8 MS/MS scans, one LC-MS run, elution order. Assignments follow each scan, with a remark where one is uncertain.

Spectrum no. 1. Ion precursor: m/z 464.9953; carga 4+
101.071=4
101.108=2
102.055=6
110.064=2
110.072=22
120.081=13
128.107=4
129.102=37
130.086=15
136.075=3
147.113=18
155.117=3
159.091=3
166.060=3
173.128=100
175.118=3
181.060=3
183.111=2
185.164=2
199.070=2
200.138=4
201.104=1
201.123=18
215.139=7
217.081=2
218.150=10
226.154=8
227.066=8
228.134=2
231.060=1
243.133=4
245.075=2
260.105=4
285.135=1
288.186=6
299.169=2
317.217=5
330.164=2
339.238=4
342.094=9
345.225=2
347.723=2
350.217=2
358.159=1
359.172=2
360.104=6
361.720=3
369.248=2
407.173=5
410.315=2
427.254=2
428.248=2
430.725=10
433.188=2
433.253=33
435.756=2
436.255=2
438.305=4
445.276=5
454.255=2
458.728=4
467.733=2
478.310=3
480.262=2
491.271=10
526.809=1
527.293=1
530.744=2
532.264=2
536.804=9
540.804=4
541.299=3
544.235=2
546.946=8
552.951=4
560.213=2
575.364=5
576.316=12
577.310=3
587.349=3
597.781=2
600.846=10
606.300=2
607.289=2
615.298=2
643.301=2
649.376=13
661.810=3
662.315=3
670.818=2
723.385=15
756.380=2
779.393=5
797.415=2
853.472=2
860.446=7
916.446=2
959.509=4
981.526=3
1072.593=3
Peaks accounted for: {"147.113": "y1 +K", "218.150": "y2 +A", "317.217": "y3 +V", "445.276": "y4 +Q", "576.316": "y5 +M", "723.385": "y6 +F", "860.446": "y7 +H", "430.725": "y7^2", "959.509": "y8 +V", "480.262": "y8^2", "1072.593": "y9 +L", "536.804": "y9^2", "600.846": "y10^2 +K", "649.376": "y11^2 +P", "433.253": "y11^3", "552.951": "y14^3 +EDD", "201.123": "b2 +SL", "330.164": "b3 +E", "560.213": "b5 +DD", "129.102": "y1-H2O", "130.086": "y1-NH3", "200.138": "y2-H2O", "428.248": "y4-NH3", "183.111": "b2-H2O", "173.128": "a2", "215.139": "internal LE-CO", "217.081": "internal ED-CO", "226.154": "internal PK", "227.066": "internal ED-H2O", "228.134": "internal QV", "231.060": "internal DD", "243.133": "internal LE", "245.075": "internal ED", "260.105": "internal MQ", "285.135": "internal HF", "299.169": "internal QVA", "339.238": "internal PKL", "342.094": "internal EDD-H2O", "350.217": "internal LVH", "358.159": "internal LED", "359.172": "internal MQV", "360.104": "internal EDD", "407.173": "internal FMQ", "438.305": "internal PKLV", "478.310": "internal KLVH", "544.235": "internal HFMQ", "575.364": "internal PKLVH", "101.071": "imm Q", "101.108": "imm K", "102.055": "imm E", "110.072": "imm H", "120.081": "imm F"}
Potential peptides:
1. SLEDDPKLVHFMQVAK [high]
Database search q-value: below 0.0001

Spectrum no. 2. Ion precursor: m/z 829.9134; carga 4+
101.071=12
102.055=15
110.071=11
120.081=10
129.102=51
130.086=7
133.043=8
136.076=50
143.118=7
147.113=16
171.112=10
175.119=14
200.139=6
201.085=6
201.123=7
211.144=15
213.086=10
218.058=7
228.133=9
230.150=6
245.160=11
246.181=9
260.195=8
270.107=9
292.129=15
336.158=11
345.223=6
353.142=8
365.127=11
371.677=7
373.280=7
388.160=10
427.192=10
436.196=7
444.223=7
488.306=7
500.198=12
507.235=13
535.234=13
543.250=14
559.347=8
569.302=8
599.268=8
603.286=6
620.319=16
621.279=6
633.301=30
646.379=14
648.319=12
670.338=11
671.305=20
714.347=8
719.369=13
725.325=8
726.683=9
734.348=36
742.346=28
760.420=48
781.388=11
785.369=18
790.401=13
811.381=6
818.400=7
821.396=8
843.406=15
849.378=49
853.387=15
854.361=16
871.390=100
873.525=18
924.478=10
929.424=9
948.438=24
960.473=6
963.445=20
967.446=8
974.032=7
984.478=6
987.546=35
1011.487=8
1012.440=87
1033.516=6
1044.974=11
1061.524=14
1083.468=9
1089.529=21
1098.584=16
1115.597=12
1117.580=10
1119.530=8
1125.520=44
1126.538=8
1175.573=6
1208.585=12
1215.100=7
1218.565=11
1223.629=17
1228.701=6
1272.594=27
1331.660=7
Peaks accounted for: {"147.113": "y1 +K", "260.195": "y2 +L", "373.280": "y3 +L", "488.306": "y4 +D", "559.347": "y5 +A", "646.379": "y6 +S", "760.420": "y7 +N", "987.546": "y9 +NL", "1115.597": "y10 +Q", "1228.701": "y11 +L", "924.478": "y17^2", "974.032": "y18^2 +V", "1117.580": "y21^2 +GTE", "1223.629": "y23^2 +PD", "1011.487": "y28^3", "543.250": "b4", "671.305": "b5 +Q", "336.158": "b5^2", "742.346": "b6 +A", "371.677": "b6^2", "871.390": "b7 +E", "436.196": "b7^2", "1083.468": "b9 +PD", "621.279": "b11^2 +GT", "963.445": "b18^2", "1044.974": "b19^2 +Y", "129.102": "y1-H2O", "130.086": "y1-NH3", "1098.584": "y10-NH3", "1215.100": "y23-NH3^2", "725.325": "b6-NH3", "853.387": "b7-H2O", "854.361": "b7-NH3", "427.192": "b7-H2O^2", "101.071": "a1", "714.347": "a6", "270.107": "internal PDG", "500.198": "internal PDGTE", "599.268": "internal PDGTEV", "102.055": "imm E", "136.076": "imm Y"}
Potential peptides:
1. QREEQAEPDGTEVADKAAYLQNLNSADLLK [high]
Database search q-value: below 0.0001
Probable second peptide in the scan: GLGC(cam)FLYDTPDM(ox)VR (2+), giving b2 171.112, y1 175.119, b3 228.133, b5 535.234, y5 633.301, b6 648.319, y6 734.348, b7 811.381, y7 849.378, y8 1012.440, y9 1125.520, y10 1272.594

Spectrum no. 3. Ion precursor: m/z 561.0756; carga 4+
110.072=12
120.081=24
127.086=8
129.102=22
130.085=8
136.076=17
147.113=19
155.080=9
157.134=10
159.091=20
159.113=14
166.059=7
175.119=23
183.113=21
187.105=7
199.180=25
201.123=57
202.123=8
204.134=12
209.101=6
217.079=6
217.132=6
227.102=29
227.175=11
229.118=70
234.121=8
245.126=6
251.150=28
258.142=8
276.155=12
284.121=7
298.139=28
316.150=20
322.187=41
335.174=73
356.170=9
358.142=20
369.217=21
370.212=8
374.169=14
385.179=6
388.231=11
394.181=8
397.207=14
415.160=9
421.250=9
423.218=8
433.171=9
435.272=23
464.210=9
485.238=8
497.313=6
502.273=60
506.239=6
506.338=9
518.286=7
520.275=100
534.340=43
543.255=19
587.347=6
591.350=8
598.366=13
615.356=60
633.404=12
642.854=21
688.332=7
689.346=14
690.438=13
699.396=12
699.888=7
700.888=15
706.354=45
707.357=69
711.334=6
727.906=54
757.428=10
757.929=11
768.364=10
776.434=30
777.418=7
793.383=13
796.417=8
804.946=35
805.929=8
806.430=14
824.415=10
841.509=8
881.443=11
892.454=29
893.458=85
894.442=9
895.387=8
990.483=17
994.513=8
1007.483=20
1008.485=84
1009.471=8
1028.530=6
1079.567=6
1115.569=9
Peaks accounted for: {"175.119": "y1 +R", "388.231": "y3 +NV", "502.273": "y4 +N", "615.356": "y5 +L", "642.854": "y11^2", "699.396": "y12^2 +L", "727.906": "y13^2 +G", "776.434": "y14^2 +P", "804.946": "y15^2 +G", "251.150": "b2 +LH", "322.187": "b3 +A", "435.272": "b4 +L", "534.340": "b5 +V", "633.404": "b6 +V", "700.888": "b14^2", "757.428": "b15^2 +L", "110.072": "imm H", "757.929": "b15^2 13C"}
Potential peptides:
1. LHALVVGPGLGRDDLLLNNVR [high]
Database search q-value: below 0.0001
Probable second peptide in the scan: IDSVWPFEK (2+), giving y1 147.113, b2 229.118, y2 276.155, b3 316.150, y4 520.275, y5 706.354, y7 892.454, y8 1007.483

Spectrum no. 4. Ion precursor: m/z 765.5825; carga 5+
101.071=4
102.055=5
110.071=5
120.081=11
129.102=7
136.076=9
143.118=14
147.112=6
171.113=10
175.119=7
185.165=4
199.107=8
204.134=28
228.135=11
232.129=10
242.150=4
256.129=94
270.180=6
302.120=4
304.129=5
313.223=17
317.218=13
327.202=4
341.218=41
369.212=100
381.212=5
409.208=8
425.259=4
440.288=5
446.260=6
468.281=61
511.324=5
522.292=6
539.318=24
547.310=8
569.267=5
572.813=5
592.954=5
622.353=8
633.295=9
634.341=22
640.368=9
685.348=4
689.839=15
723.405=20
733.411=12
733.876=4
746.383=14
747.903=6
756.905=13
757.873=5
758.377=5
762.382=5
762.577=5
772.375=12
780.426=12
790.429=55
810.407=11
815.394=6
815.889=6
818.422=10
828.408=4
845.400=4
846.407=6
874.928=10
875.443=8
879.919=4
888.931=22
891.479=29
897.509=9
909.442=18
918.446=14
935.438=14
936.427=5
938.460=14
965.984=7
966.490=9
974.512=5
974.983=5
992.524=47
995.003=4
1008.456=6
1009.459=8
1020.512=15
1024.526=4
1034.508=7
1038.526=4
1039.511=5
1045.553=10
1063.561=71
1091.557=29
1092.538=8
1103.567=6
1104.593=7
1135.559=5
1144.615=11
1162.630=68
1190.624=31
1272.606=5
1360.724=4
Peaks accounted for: {"175.119": "y1 +R", "425.259": "y3 +HI", "685.348": "y5 +ME", "772.375": "y6 +S", "935.438": "y7 +Y", "1034.508": "y8 +V", "1135.559": "y9 +T", "1272.606": "y10 +H", "757.873": "y12^2 +NK", "815.394": "y13^2 +D", "888.931": "y14^2 +F", "592.954": "y14^3", "938.460": "y15^2 +V", "995.003": "y16^2 +L", "1038.526": "y17^2 +S", "828.408": "b7", "569.267": "b10^2 +GDH", "633.295": "b11^2 +Q", "689.839": "b12^2 +L", "746.383": "b13^2 +L", "810.407": "b14^2 +Q", "874.928": "b15^2 +E", "918.446": "b16^2 +S", "974.983": "b17^2 +L", "1024.526": "b18^2 +V", "879.919": "y14-H2O^2", "909.442": "b16-H2O^2", "965.984": "b17-H2O^2", "101.071": "imm Q", "102.055": "imm E", "110.071": "imm H", "120.081": "imm F", "136.076": "imm Y", "758.377": "y12^2 13C", "815.889": "y13^2 13C", "966.490": "b17-H2O^2 13C"}
Potential peptides:
1. SNIDRLEGDHQLLQESLVFDNKHTVYSMEHIR [high]
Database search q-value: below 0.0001

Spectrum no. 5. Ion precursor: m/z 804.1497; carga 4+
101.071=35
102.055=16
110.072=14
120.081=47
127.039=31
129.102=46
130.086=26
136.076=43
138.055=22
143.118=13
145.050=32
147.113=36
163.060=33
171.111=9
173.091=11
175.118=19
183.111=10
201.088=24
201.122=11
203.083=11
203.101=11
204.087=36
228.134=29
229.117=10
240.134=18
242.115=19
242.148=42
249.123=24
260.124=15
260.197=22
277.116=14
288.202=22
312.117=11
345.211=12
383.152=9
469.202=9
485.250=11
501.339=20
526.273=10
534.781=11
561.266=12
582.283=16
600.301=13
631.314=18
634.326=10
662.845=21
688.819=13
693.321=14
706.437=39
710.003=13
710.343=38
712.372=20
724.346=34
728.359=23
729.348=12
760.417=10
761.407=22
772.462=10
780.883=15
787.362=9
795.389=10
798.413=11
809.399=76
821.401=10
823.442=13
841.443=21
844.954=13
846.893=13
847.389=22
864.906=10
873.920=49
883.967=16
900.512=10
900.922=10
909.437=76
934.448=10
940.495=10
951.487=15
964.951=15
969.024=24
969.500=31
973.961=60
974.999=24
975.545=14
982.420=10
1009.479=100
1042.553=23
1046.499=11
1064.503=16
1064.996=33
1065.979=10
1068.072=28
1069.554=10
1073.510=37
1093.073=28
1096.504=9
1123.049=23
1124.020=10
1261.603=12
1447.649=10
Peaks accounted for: {"147.113": "y1 +K", "260.197": "y2 +I", "501.339": "y4 +QL", "1261.603": "y10", "631.314": "y10^2", "688.819": "y11^2 +D", "724.346": "y12^2 +A", "780.883": "y13^2 +L", "809.399": "y14^2 +G", "873.920": "y15^2 +E", "909.437": "y16^2 +A", "973.961": "y17^2 +E", "1009.479": "y18^2 +A", "1073.510": "y19^2 +Q", "1123.049": "y20^2 +V", "600.301": "b5", "728.359": "b6 +Q", "841.443": "b7 +L", "969.500": "b8 +Q", "485.250": "b8^2", "534.781": "b9^2 +V", "129.102": "y1-H2O", "130.086": "y1-NH3", "864.906": "y15-H2O^2", "900.922": "y16-NH3^2", "964.951": "y17-H2O^2", "1064.503": "y19-H2O^2", "1064.996": "y19-NH3^2", "240.134": "b2-H2O", "469.202": "b4-H2O", "582.283": "b5-H2O", "710.343": "b6-H2O", "823.442": "b7-H2O", "951.487": "b8-H2O", "526.273": "b9-NH3^2", "102.055": "a1", "143.118": "internal GL-CO", "171.111": "internal GL", "173.091": "internal AE-CO", "201.088": "internal AE", "201.122": "internal DL-CO", "228.134": "internal QV", "229.117": "internal DL", "242.148": "internal LQ", "101.071": "imm Q"}
Potential peptides:
1. EKNDLQLQVQAEAEGLADAEERC(cam)DQLIK [high]
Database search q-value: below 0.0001

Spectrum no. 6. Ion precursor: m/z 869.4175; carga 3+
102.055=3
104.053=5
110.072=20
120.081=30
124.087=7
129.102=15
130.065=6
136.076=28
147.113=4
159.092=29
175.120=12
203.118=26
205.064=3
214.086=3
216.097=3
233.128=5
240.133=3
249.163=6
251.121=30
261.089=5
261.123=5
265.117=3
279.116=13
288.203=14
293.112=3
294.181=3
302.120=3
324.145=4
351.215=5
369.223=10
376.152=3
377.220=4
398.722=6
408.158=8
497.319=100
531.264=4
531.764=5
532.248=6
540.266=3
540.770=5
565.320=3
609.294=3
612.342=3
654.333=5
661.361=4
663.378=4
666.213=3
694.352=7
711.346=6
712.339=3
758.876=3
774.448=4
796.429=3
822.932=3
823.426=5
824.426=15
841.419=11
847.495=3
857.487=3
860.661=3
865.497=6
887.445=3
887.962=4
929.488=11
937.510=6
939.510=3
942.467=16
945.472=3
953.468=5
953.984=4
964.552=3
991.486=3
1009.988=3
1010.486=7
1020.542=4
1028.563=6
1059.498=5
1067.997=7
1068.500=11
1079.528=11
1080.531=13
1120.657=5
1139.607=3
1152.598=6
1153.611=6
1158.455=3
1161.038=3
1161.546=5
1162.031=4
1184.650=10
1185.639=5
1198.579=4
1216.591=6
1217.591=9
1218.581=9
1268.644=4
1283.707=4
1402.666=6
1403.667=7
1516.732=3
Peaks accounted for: {"147.113": "y1 +K", "497.319": "y4 +PPR", "249.163": "y4^2", "612.342": "y5 +D", "929.488": "y8 +GM(ox)L", "1028.563": "y9 +V", "1184.650": "y11 +GV", "1283.707": "y12 +V", "953.984": "y17^2", "279.116": "b2 +FM", "408.158": "b3 +E", "129.102": "y1-H2O", "964.552": "y9-CH4SO", "945.472": "y17-NH3^2", "1009.988": "y18-NH3^2", "1158.455": "b9-H2O", "251.121": "a2", "351.215": "internal PPR", "376.152": "internal M(ox)DL", "102.055": "imm E", "104.053": "imm M", "120.081": "imm F", "136.076": "imm Y", "1010.486": "y18-NH3^2 13C"}
Potential peptides:
1. FMEYEM(ox)DLTFVGVVGM(ox)LDPPRK [fairly high]
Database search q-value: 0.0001

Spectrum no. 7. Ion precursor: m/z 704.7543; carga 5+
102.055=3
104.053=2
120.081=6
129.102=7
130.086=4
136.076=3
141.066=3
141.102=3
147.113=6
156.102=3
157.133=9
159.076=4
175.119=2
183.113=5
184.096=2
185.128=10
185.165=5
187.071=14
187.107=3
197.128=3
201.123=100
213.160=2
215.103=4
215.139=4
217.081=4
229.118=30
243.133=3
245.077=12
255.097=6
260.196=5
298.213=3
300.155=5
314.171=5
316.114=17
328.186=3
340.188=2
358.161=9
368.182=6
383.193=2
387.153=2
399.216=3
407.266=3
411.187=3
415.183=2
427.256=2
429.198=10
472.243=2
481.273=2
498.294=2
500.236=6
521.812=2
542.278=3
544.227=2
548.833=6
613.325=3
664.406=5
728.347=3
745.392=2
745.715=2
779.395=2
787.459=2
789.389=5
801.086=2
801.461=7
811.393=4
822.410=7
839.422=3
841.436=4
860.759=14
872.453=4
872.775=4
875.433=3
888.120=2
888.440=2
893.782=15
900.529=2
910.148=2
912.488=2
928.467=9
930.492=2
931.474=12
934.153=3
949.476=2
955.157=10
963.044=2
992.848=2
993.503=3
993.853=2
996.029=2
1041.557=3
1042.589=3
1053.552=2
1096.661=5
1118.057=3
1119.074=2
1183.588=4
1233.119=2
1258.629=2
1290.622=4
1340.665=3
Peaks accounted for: {"147.113": "y1 +K", "260.196": "y2 +L", "407.266": "y3 +F", "664.406": "y6 +GSL", "801.461": "y7 +H", "1042.589": "y9 +LQ", "521.812": "y9^2", "811.393": "y14^2", "875.433": "y15^2 +K", "996.029": "y17^2 +KL", "1053.552": "y18^2 +D", "1118.057": "y19^2 +E", "745.715": "y19^3", "1183.588": "y20^2 +M", "789.389": "y20^3", "1233.119": "y21^2 +V", "822.410": "y21^3", "1290.622": "y22^2 +D", "860.759": "y22^3", "893.782": "y23^3 +V", "931.474": "y24^3 +L", "955.157": "y25^3 +A", "992.848": "y26^3 +L", "229.118": "b2 +DL", "300.155": "b3 +A", "415.183": "b4 +D", "544.227": "b5 +E", "728.347": "b7 +LA", "841.436": "b8 +L", "129.102": "y1-H2O", "130.086": "y1-NH3", "912.488": "y8-NH3", "779.395": "y14-CH4SO^2", "1258.629": "y22-CH4SO^2", "201.123": "a2", "157.133": "internal LA-CO", "159.076": "internal AD-CO", "185.128": "internal LA", "185.165": "internal LV-CO", "187.071": "internal AD", "187.107": "internal VD-CO", "213.160": "internal LV", "215.103": "internal VD", "215.139": "internal EL-CO", "217.081": "internal DE-CO", "243.133": "internal EL", "245.077": "internal DE", "298.213": "internal LAL", "314.171": "internal ELA", "316.114": "internal ADE", "328.186": "internal LVD", "358.161": "internal DEL", "427.256": "internal ELAL", "429.198": "internal LADE", "102.055": "imm E", "104.053": "imm M", "120.081": "imm F"}
Potential peptides:
1. DLADELALVDVMEDKLKGEMM(ox)DLQHGSLFLK [low]
2. DLADELALVDVMEDKLKGEM(ox)MDLQHGSLFLK [low]

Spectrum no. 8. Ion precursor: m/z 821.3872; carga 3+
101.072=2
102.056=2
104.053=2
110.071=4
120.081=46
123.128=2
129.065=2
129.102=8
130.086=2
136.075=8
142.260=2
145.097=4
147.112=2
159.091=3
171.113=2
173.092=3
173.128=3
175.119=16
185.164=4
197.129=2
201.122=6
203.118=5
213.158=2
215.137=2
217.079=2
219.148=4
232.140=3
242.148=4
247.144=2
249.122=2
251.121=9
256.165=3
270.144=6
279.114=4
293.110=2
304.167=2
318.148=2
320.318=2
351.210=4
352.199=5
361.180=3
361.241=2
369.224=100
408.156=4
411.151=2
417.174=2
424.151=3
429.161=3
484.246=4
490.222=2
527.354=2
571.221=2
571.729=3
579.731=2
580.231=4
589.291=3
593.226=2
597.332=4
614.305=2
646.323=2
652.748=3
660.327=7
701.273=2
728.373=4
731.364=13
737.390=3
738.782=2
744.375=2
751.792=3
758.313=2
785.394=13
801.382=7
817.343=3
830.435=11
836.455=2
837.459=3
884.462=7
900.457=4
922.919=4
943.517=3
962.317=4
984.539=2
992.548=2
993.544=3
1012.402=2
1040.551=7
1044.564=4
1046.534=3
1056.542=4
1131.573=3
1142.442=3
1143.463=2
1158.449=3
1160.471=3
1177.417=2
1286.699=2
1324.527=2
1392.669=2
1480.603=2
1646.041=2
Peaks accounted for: {"175.119": "y1 +R", "369.224": "y3 +PP", "484.246": "y4 +D", "597.332": "y5 +L", "728.373": "y6 +M", "785.394": "y7 +G", "884.462": "y8 +V", "1040.551": "y10 +GV", "1286.699": "y12 +FV", "279.114": "b2 +FM", "408.156": "b3 +E", "571.221": "b4 +Y", "962.317": "b7 +EM(ox)D", "351.210": "y3-H2O", "352.199": "y3-NH3", "1158.449": "b9-H2O", "251.121": "a2", "197.129": "internal LT-H2O", "215.137": "internal LT", "219.148": "internal FV-CO", "247.144": "internal FV", "249.122": "internal TF", "256.165": "internal VGV", "293.110": "internal EY", "304.167": "internal FVG", "424.151": "internal MEY", "102.056": "imm E", "104.053": "imm M", "120.081": "imm F", "136.075": "imm Y"}
Potential peptides:
1. FMEYEM(ox)DLTFVGVVGMLDPPR [high]
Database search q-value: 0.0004

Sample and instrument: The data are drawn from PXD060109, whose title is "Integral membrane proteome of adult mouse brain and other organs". The analysed material came from Mus musculus. The peptides come from proteins digested with trypsin.